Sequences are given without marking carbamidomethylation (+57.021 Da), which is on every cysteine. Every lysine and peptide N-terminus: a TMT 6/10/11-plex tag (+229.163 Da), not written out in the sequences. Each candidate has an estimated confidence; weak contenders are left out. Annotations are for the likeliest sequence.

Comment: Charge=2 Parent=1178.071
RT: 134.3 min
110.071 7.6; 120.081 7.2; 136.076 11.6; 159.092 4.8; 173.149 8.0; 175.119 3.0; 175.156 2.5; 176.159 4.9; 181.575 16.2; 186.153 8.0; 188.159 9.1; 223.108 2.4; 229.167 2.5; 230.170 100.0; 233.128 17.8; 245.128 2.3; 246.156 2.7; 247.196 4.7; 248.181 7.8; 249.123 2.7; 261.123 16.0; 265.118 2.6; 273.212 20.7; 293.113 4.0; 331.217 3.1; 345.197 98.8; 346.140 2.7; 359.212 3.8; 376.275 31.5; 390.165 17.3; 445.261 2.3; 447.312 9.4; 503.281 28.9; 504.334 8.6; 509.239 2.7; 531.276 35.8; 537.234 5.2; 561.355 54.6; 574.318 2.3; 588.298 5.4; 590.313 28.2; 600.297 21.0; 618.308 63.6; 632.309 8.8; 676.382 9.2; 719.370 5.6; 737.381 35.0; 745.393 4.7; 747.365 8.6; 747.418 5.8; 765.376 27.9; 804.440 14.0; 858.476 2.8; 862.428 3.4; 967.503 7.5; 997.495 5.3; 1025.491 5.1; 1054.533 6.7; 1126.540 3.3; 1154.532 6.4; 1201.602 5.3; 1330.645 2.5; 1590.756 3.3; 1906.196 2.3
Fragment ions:
m/z 120.081: imm. F
m/z 136.076: imm. Y
m/z 159.092: imm. W
m/z 230.170: whole tag
m/z 233.128: internal PY-CO
m/z 245.128: internal FP
m/z 261.123: internal PY
m/z 265.118: internal YE-CO
m/z 293.113: internal YE
m/z 345.197: b1
m/z 376.275: y1
m/z 390.165: internal PYE
m/z 447.312: y2
m/z 503.281: a2
m/z 504.334: y3
m/z 531.276: b2
m/z 537.234: internal FPYE
m/z 561.355: y4
m/z 590.313: a3
m/z 600.297: b3-H2O
m/z 618.308: b3
m/z 676.382: y5
m/z 737.381: a4
m/z 747.365: y12 2+
m/z 747.418: y6
m/z 765.376: b4
m/z 804.440: y7
m/z 862.428: b5
m/z 967.503: y8
m/z 997.495: a6
m/z 1025.491: b6
m/z 1054.533: y9
m/z 1126.540: a7
m/z 1154.532: b7
m/z 1201.602: y10
m/z 1330.645: y11
m/z 1590.756: y13
Shortlist:
  DWSFPYEFSYGADGGAK (99%)
Matched intensity: 83% | Backbone bonds with an ion: 16 of 16 | From protein: Atlastin-1 (Atl1, Q8BH66) | Residues: 218-234 | Precursor neutral mass: 2354.127 Da

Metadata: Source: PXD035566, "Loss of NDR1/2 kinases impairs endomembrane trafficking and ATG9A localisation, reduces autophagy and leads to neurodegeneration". Organism of origin: Mus musculus. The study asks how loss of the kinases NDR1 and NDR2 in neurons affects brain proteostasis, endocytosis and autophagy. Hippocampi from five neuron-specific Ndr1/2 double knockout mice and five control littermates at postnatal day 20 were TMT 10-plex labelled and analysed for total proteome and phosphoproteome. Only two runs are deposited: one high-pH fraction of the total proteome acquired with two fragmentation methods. Sample details: strain: C57BL/6J background; material: hippocampus; time: postnatal day 20; extract: total proteome (phospho-enrichment flow-through), high-pH reversed-phase fraction; tmt mix: 5 control and 5 Ndr1/2 double knockout hippocampi; fraction: high-pH fraction 4. The protease used was trypsin. MS instrument: Orbitrap Eclipse | fragmentation: HCD.